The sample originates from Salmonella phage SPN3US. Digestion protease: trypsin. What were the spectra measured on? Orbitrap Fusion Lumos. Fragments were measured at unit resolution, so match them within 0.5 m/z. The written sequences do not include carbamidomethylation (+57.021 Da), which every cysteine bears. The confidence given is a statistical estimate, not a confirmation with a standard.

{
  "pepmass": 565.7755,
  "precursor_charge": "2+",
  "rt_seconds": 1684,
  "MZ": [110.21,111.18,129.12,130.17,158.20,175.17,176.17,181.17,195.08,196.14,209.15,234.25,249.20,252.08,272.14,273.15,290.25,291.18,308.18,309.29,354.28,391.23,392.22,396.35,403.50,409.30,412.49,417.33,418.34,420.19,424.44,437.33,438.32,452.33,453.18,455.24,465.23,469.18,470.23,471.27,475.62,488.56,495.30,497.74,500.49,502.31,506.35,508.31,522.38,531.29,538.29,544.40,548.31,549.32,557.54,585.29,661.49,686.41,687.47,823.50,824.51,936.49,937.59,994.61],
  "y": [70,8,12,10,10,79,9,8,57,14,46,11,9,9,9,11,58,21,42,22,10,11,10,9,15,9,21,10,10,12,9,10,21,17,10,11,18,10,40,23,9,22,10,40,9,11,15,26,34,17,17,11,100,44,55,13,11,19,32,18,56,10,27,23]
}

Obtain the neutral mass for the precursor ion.
Result 1129.536 Da; calc: (m/z − 1.00728) × 2.

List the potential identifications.
* HGLHTDASHR (0.99)

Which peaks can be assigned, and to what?
175.17 [y1], 195.08 [b2], 290.25 [b3-H2O], 308.18 [b3], 417.33 [a4], 470.23 [y4], 497.74 [y9++], 585.29 [y5], 686.41 [y6], 823.50 [y7], 936.49 [y8]

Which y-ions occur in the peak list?
y1, y4, y5, y6, y7, y8 and y9.

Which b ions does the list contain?
b2 and b3.